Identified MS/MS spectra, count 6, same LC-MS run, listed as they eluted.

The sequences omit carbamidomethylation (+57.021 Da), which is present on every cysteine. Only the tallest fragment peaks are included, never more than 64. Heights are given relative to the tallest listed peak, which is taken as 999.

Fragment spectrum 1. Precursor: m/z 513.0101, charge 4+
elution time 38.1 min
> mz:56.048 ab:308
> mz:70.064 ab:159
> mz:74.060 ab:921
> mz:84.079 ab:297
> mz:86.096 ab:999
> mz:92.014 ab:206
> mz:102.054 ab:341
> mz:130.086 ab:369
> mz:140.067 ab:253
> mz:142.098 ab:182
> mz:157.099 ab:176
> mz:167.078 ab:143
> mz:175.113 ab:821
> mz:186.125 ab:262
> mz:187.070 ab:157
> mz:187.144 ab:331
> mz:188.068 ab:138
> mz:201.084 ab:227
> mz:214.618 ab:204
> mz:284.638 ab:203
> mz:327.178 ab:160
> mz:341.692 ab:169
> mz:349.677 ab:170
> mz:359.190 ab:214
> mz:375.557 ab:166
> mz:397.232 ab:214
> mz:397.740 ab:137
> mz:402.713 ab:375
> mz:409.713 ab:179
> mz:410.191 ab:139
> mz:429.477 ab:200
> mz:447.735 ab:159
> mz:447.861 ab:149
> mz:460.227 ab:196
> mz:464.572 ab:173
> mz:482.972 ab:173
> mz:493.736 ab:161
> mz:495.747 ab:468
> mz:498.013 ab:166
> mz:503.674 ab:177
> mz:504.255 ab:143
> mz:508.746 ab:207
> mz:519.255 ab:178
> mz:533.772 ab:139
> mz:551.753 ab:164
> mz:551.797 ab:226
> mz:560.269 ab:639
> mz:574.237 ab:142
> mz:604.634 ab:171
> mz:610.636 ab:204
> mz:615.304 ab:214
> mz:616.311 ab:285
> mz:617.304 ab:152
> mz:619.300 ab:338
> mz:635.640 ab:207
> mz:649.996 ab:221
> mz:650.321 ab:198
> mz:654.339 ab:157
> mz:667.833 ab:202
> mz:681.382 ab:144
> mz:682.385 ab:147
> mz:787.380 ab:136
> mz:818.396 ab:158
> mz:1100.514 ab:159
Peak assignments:
86.096,imm L/I
74.060,a1
560.269,y10++
495.747,y9++
402.713,y7++
102.054,imm E
619.300,y5
616.311,y16+++
649.996,y17+++
508.746,p-NH3++++
460.227,y8++
349.677,b6-H2O++
551.753,y10-NH3++
787.380,y7-NH3
Candidates, best first:
1. TTDRIETLEADGKTDEVR, fairly confident
Calculated mass: 2048.0022 Da | Bond coverage: 7 of 17 | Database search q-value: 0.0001 | From protein: Glycerol kinase (glpK, I3R4Z8) | Residues: 109-126 | Organism: Haloferax mediterranei | Precursor neutral mass: 2048.011 Da

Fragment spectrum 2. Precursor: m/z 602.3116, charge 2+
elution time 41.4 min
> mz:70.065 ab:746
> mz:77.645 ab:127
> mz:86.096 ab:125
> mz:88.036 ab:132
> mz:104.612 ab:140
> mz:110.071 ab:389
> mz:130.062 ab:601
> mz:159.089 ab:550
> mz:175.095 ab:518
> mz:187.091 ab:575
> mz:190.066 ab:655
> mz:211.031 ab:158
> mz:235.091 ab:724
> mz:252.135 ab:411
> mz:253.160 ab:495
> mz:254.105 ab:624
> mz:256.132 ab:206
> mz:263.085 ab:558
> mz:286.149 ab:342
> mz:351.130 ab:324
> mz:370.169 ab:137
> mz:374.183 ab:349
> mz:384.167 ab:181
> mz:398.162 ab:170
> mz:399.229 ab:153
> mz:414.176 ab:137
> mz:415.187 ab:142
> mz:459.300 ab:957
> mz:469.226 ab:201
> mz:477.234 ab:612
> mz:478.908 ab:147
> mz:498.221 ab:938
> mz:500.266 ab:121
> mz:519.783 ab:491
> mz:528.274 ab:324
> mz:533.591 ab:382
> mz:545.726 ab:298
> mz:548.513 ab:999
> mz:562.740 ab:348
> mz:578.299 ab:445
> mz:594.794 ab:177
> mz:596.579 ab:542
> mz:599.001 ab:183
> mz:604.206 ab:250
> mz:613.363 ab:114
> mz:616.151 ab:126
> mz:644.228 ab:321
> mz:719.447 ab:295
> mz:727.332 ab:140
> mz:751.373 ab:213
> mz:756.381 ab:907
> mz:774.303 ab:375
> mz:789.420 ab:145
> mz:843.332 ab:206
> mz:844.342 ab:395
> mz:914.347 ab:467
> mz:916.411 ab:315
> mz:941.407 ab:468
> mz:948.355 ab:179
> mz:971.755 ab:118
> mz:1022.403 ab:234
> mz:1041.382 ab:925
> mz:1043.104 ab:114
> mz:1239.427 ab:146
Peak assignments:
756.381,b6
286.149,b2
528.274,b4
916.411,b7
256.132,b4-NH3++
398.162,b3-NH3
789.420,y6
415.187,b3
86.096,imm L/I
Candidates, best first:
1. REEIIDCIR, fairly confident
Calculated mass: 1202.6078 Da | Bond coverage: 5 of 8 | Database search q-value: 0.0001 | From protein: 2-methylcitrate dehydratase (prpD, I3R9U2) | Residues: 426-434 | Organism: Haloferax mediterranei | Precursor neutral mass: 1202.609 Da

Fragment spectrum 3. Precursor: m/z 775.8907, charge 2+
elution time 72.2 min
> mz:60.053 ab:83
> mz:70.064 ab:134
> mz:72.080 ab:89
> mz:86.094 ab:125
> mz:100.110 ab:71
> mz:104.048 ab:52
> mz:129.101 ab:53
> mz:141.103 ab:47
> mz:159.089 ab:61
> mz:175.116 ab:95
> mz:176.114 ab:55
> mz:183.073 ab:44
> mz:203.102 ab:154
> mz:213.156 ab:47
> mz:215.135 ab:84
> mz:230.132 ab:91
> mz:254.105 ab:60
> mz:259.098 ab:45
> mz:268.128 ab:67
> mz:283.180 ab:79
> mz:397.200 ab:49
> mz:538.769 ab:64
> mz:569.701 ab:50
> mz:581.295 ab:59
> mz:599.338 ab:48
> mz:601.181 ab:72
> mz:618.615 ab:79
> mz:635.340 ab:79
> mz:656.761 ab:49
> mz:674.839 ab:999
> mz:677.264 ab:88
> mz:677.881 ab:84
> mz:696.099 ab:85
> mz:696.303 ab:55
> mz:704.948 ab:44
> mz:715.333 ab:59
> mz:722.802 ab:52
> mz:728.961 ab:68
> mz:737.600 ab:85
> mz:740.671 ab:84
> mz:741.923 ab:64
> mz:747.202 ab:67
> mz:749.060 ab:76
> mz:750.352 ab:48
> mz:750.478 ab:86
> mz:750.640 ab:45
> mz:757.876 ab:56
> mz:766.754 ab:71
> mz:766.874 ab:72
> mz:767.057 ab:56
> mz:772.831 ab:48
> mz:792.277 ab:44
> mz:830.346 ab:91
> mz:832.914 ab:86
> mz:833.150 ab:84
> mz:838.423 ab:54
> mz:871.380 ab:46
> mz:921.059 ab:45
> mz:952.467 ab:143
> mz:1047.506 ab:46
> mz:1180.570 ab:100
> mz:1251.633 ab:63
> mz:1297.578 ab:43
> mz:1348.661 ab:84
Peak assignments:
674.839,y12++
203.102,b2
952.467,y8
70.064,imm P
86.094,imm L/I
1180.570,y10
175.116,y1
1348.661,y12
635.340,y5
766.874,p-H2O++
1251.633,y11
581.295,b6-H2O
696.303,b7-H2O
Candidates, best first:
1. TTPADIDTTFEALR, fairly confident
Calculated mass: 1549.7624 Da | Bond coverage: 6 of 13 | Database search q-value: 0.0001 | From protein: Aromatic-L-amino-acid decarboxylase (HFX_2597, I3R7R5) | Residues: 478-491 | Organism: Haloferax mediterranei | Precursor neutral mass: 1549.767 Da

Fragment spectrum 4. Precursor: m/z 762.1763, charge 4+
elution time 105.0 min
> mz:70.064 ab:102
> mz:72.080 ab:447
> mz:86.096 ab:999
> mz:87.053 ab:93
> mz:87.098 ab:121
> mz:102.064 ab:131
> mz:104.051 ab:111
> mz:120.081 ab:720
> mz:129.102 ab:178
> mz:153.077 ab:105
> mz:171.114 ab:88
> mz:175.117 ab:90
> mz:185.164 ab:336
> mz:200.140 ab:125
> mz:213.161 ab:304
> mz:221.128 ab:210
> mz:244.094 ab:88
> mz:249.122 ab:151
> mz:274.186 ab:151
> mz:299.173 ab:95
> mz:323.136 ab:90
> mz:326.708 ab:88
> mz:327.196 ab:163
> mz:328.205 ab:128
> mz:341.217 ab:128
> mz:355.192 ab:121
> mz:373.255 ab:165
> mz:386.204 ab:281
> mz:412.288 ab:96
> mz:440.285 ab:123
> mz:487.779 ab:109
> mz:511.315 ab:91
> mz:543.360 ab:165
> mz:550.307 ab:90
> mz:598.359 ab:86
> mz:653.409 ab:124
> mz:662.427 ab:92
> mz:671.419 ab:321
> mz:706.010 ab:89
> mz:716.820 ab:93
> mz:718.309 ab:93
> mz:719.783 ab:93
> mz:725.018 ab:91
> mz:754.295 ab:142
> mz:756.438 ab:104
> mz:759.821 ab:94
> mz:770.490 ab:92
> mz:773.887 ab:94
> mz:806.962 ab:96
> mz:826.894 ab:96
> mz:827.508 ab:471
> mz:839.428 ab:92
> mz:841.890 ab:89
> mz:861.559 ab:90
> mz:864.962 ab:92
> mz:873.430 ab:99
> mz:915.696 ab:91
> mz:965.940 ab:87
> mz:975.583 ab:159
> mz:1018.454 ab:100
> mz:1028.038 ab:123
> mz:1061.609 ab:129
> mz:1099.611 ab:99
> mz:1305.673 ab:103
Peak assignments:
86.096,imm L/I
120.081,imm F
827.508,y8
72.080,imm V
185.164,a2
671.419,y6
213.161,b2
386.204,internal NLAS
373.255,y3
543.360,y5
327.196,b3
975.583,b10-NH3
274.186,y2
1061.609,y10
440.285,b4
1028.038,b20-NH3++
104.051,imm M
756.438,b15++
70.064,imm P
412.288,a4
299.173,internal NLA
770.490,y7
511.315,b5
175.117,y1
171.114,internal LG
244.094,internal DQ
598.359,b6
Candidates, best first:
1. LVNLASPIALGHPVEVMDQSFGVQAVVVR, confident
Calculated mass: 3044.6481 Da | Bond coverage: 14 of 28 | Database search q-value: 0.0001 | From protein: Adenosylhomocysteinase (sam1, I3R100) | Residues: 346-374 | Organism: Haloferax mediterranei | Precursor neutral mass: 3044.676 Da

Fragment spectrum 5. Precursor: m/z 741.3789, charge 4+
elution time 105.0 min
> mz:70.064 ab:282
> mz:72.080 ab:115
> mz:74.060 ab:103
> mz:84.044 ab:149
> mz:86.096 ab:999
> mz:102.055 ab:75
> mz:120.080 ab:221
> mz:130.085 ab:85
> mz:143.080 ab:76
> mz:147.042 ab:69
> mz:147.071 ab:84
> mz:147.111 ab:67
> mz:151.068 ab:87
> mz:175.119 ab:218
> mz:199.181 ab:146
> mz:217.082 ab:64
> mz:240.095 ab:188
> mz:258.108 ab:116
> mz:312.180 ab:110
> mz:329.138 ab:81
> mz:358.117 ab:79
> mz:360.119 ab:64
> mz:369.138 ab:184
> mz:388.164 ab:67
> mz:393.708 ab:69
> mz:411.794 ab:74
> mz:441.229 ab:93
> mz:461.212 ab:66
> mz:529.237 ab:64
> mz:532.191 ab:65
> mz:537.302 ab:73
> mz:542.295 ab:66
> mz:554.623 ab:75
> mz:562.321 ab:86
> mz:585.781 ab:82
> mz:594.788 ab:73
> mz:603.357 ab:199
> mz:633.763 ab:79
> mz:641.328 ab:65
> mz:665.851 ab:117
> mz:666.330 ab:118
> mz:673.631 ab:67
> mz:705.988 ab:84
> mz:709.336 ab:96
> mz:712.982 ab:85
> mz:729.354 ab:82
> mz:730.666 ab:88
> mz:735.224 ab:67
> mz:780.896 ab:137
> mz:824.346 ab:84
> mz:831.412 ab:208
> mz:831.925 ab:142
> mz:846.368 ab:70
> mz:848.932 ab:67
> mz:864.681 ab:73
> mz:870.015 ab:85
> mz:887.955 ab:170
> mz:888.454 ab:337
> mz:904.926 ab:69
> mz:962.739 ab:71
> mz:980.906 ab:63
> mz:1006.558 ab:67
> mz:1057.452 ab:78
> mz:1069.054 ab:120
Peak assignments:
86.096,imm L/I
888.454,y15++ 13C
70.064,imm P
120.080,imm F
175.119,y1
831.412,y14++
240.095,b2-H2O
369.138,b3-H2O
887.955,y15++
84.044,imm E-H2O
780.896,y13++
665.851,y11++
258.108,b2
312.180,y2
74.060,imm T
562.321,y4
554.623,y14+++
102.055,a1
217.082,internal SE
Candidates, best first:
1. EQEPLETFTIITTEPNDLISELHHR, fairly confident
Calculated mass: 2961.4720 Da | Bond coverage: 8 of 24 | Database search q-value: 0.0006 | From protein: SOS response-associated peptidase (HFX_1676, I3R572) | Residues: 152-176 | Organism: Haloferax mediterranei | Precursor neutral mass: 2961.486 Da

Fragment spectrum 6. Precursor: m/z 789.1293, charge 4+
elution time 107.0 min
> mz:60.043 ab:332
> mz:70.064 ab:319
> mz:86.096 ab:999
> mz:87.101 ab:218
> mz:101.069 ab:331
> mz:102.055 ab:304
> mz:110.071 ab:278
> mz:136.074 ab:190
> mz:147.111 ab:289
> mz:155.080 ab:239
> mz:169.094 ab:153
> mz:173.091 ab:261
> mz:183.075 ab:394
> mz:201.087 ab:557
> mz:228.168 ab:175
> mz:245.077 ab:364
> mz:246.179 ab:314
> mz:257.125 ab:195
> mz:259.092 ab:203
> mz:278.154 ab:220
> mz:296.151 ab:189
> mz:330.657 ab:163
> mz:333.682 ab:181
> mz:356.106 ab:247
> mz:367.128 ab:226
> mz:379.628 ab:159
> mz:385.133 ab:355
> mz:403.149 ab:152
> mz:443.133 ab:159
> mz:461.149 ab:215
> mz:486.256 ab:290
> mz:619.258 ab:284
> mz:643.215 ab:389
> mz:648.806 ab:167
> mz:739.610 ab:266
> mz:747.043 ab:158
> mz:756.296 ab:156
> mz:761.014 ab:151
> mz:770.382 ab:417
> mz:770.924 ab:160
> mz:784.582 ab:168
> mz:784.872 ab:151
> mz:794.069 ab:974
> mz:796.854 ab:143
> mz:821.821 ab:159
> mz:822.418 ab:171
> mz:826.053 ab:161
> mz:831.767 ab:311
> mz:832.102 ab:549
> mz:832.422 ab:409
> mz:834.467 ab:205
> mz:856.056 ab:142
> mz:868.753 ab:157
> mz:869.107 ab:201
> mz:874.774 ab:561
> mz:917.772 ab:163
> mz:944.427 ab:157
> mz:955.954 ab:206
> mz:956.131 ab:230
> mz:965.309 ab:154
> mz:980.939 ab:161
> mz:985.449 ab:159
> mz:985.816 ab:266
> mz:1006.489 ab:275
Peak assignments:
86.096,imm L/I
794.069,y22+++
874.774,y24+++
201.087,b2
832.102,y23+++ 13C
770.382,y21+++
183.075,b2-H2O
643.215,b6-H2O
245.077,internal DE
385.133,b4-H2O
60.043,imm S
246.179,y2
831.767,y23+++
102.055,a1
486.256,y9++
147.111,y1
110.071,imm H
173.091,a2
956.131,y26+++
461.149,internal SDEE
834.467,y8
259.092,internal EE
257.125,internal AAN
822.418,y15++
917.772,y25+++
756.296,b7-H2O
403.149,b4
784.872,p-NH3++++
Candidates, best first:
1. EASDEELAANLTEHLDAMLEHGTTTVEVK, fairly confident
Calculated mass: 3152.4820 Da | Bond coverage: 12 of 28 | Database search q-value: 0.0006 | From protein: Imidazolonepropionase (hutI, I3RB42) | Residues: 122-150 | Organism: Haloferax mediterranei | Precursor neutral mass: 3152.488 Da

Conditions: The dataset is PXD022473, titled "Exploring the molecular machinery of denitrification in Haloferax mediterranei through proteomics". The biological material was derived from Haloferax mediterranei ATCC 33500. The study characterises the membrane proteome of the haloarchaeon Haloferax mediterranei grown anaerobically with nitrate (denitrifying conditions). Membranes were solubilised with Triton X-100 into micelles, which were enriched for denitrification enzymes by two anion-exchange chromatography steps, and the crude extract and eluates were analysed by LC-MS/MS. Recorded for this sample: strain: R-4 (ATCC 33500); material: membrane fraction (detergent micelles); genotype: wild type; treatment: anaerobic with 50 mM nitrate (denitrifying); time: 6 days anaerobic incubation; medium: 20% salt water with 0.5% yeast extract; extract: Triton X-100 solubilised membrane proteins; method: reversed-phase peptide LC, positive ESI QTOF, Auto MS/MS. Digestion of the proteins employed trypsin. Fragmentation mode: CID.